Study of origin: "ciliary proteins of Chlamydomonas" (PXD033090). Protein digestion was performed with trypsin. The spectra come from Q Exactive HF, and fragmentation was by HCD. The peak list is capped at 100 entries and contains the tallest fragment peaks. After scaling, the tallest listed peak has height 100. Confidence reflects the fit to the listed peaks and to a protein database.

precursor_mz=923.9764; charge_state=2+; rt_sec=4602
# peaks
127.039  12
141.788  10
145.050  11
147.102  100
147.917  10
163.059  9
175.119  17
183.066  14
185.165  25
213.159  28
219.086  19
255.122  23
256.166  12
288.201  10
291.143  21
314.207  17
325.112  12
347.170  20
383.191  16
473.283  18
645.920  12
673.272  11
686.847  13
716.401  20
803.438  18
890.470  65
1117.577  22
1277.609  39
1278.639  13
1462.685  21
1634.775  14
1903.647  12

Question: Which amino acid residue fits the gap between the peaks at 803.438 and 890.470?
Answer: Delta = 87.032; match: serine (S) (residue mass 87.032).

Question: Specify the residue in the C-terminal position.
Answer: R, arginine.

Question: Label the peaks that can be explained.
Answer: 175.119 (y1); 288.201 (y2); 473.283 (y4); 716.401 (y7); 803.438 (y8); 890.470 (y9); 1117.577 (y11); 1277.609 (y12); 1462.685 (y14); 1634.775 (y16); 213.159 (b2); 314.207 (b3); 185.165 (a2)

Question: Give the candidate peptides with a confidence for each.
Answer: VLTAGQC[Carbamidomethyl]NISSGSVGQLR
Estimated probability: 99%

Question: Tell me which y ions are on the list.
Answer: y1, y2, y4, y7, y8, y9, y11, y12, y14 and y16.

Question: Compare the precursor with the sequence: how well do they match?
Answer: The error is +0.8 ppm, given a calculated m/z of 923.9756.

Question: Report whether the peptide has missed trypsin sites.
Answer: No missed cleavages.